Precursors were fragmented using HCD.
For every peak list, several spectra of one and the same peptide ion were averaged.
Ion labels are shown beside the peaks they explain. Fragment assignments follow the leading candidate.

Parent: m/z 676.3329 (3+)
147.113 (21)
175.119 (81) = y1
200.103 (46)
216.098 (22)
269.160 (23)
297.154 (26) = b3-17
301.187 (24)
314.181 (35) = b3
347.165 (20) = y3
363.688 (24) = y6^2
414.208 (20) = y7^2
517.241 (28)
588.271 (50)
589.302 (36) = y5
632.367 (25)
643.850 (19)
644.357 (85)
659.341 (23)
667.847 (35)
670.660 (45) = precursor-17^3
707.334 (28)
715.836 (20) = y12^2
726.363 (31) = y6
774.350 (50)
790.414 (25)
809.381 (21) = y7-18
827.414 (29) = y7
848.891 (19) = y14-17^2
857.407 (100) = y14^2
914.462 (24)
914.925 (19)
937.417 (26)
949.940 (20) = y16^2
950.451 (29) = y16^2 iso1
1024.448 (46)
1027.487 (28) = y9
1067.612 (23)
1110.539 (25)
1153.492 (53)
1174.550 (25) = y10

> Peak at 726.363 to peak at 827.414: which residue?
That is a gap of 101.051, so it matches threonine (T) (residue mass 101.048).

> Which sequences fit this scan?
KANPWQQFAETHNKGDR
Confidence: 0.99

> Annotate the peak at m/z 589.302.
The ion y5 gives the peak at m/z 589.302; it corresponds to the last 5 residues (NKGDR), charge 1+.